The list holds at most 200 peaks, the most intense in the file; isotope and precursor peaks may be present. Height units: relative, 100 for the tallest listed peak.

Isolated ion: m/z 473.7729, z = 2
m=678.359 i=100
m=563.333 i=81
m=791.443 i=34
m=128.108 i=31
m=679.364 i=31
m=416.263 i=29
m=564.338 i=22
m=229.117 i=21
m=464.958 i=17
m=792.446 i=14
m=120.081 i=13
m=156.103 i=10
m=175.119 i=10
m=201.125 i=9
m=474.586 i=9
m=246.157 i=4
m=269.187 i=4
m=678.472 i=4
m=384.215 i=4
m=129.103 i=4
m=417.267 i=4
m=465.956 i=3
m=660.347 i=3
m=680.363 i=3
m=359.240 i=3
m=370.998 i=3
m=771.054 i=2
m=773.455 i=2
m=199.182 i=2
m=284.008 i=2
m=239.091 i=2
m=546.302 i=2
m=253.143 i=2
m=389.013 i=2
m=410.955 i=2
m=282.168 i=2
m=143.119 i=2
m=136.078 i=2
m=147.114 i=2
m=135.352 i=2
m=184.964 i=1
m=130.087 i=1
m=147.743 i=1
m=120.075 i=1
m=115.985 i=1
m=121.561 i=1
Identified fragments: 175.119 [y1+] | 246.157 [y2+] | 359.240 [y3+] | 416.263 [y4+] | 563.333 [y5+] | 282.168 [y5++] | 678.359 [y6+] | 791.443 [y7+] | 156.103 [b1+] | 269.187 [b2+] | 384.215 [b3+] | 546.302 [y5-NH3+] | 660.347 [y6-H2O+] | 128.108 [a1+] | 201.125 [int(ID-CO)] | 229.117 [int(ID)] | 120.081 [F immonium] | 417.267 [y4+ M+1] | 564.338 [y5+ M+1] | 679.364 [y6+ M+1] | 680.363 [y6+ M+2] | 792.446 [y7+ M+1]
Best hit: [Acetyl]-LIDFGLAR
Certainty: 35%
Alternatives: [Acetyl]-ILDFGLAR [30%]; [Acetyl]-IIDFGLAR [30%]
Mass alone cannot separate the I and L versions.

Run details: The sample analysed here came from Homo sapiens. Proteolysis was carried out with trypsin. Note that fragmentation was by HCD.